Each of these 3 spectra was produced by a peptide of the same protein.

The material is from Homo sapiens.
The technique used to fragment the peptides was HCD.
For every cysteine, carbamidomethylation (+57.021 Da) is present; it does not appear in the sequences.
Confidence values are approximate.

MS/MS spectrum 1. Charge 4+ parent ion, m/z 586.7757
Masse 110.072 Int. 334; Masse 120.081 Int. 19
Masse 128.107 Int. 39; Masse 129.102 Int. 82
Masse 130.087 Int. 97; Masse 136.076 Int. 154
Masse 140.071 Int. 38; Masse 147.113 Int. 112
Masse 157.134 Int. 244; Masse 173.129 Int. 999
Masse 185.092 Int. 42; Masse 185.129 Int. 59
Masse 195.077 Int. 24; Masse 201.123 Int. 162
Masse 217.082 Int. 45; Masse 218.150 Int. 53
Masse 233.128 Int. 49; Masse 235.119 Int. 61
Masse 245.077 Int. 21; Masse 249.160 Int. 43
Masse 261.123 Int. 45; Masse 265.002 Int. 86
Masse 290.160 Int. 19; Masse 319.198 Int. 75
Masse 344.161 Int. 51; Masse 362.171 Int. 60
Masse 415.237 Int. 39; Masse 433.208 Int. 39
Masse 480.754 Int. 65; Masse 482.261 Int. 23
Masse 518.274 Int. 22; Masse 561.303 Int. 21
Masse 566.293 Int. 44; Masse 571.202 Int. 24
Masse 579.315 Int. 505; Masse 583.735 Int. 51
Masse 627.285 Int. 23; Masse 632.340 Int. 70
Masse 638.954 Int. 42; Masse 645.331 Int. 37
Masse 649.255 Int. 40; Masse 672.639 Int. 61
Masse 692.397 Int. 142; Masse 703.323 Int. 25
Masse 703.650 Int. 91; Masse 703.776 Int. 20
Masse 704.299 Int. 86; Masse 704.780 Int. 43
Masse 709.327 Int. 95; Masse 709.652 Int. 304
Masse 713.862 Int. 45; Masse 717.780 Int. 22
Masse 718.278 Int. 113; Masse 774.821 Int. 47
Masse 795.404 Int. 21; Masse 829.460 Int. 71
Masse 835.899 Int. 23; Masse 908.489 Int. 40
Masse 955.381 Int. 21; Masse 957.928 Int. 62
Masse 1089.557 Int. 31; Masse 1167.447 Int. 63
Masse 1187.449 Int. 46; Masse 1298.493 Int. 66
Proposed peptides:
#1 SLQTDEDEHSIEMHLPYTAK - 99%
Fragment assignments: a2 (173.129), y5 (579.315), imm H (110.072), b18³⁺ (709.652), b2 (201.123), imm Y (136.076), y6 (692.397), y1 (147.113), y1-NH3 (130.087), y1-H2O (129.102), y3 (319.198), y7 (829.460), y8²⁺ (480.754), y16²⁺ (957.928), y17³⁺ (672.639), int. PYT (362.171), y2 (218.150), int. PYT-H2O (344.161), int. PY-CO (233.128), y12²⁺ (713.862), int. TD (217.082), int. PY (261.123), y16³⁺ (638.954), int. PYTA (433.208), y7²⁺ (415.237), y11²⁺ (645.331), y14²⁺ (835.899), y4 (482.261), y5-H2O (561.303), int. DE (245.077), y5²⁺ (290.160)

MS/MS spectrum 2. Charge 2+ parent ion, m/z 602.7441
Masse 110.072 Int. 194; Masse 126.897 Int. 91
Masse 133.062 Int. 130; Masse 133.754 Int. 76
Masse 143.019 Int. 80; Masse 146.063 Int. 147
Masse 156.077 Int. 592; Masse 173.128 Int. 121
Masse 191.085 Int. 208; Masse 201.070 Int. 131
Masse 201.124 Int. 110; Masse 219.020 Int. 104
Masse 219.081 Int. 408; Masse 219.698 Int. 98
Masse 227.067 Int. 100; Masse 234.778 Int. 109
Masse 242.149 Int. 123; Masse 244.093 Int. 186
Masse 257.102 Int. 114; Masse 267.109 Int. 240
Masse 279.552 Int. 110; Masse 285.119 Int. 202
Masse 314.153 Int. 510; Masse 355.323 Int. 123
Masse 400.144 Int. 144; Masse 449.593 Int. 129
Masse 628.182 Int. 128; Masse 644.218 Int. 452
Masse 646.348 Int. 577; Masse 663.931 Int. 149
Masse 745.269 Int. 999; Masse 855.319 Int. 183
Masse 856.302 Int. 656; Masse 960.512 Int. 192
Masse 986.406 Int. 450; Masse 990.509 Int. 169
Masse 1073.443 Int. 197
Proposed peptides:
#1 MSLQTDEDEH - 99%
Fragment assignments: y6 (745.269), y7-NH3 (856.302), y1 (156.077), b3-H2O (314.153), y5 (644.218), y8 (986.406), b2 (219.081), y2-H2O (267.109), a2 (191.085), y2 (285.119), y9 (1073.443), imm H (110.072), y7-H2O (855.319), y3 (400.144), b2-H2O (201.070), int. LQ (242.149), int. SL-CO (173.128), int. SL (201.124)

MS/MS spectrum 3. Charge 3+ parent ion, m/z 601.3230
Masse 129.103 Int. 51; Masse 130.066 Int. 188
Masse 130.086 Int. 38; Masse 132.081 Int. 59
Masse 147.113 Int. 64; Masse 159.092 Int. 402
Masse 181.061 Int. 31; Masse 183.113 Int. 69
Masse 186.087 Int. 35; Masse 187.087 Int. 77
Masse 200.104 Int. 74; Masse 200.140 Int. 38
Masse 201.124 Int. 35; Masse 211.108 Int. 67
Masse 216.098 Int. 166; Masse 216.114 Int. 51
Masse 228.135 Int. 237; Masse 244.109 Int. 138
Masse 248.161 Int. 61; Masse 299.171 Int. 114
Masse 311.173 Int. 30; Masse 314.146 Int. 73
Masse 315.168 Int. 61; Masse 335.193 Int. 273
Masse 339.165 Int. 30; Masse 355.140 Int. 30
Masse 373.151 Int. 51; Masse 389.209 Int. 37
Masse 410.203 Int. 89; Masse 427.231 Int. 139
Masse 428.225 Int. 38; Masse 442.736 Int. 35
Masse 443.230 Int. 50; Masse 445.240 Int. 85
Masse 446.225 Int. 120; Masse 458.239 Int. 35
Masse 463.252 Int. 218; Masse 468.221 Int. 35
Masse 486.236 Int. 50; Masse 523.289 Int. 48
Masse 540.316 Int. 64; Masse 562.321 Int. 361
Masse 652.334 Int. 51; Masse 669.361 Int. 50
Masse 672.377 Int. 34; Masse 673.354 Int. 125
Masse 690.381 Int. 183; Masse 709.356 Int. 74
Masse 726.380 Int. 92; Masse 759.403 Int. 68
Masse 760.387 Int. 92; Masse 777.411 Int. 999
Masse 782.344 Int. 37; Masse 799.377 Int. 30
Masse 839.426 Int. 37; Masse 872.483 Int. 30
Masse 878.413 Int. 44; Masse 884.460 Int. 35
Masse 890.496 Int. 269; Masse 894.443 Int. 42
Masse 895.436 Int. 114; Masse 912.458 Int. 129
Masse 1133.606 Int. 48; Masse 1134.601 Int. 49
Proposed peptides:
#1 LNAQLEGWLSQVQSTK - 99%
Fragment assignments: y7 (777.411), y5 (562.321), y3 (335.193), y8 (890.496), b2 (228.135), y4 (463.252), y6 (690.381), int. SQ (216.098), b4 (427.231), int. GW (244.109), b8 (912.458), y6-NH3 (673.354), y4-NH3 (446.225), b3 (299.171), b8-NH3 (895.436), b7 (726.380), y7-NH3 (760.387), b4-NH3 (410.203), y4-H2O (445.240), int. AQ (200.104), b7-NH3 (709.356), int. NAQ (314.146), int. LS-H2O (183.113), y7-H2O (759.403), b2-NH3 (211.108), b5 (540.316), y1 (147.113), int. SQV (315.168), y2 (248.161), y1-H2O (129.103), int. EGW (373.151), b6-NH3 (652.334), int. GW-CO (216.114), b6 (669.361), int. LEGW (486.236), y10 M+1 (1134.601), b5-NH3 (523.289), y10 (1133.606), b8-H2O (894.443), a2 (200.140), y1-NH3 (130.086), y7²⁺ (389.209), a8 (884.460), int. NA (186.087), int. LS (201.124), y8-H2O (872.483), int. EGW-H2O (355.140)

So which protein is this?
Protein MEMO1 (MEMO1, Q9Y316).

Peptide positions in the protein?
LNAQLEGWLSQVQSTK (24-39), MSLQTDEDEH (122-131), SLQTDEDEHSIEMHLPYTAK (123-142).

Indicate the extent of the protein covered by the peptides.
Covered residues: 37/297 (12%).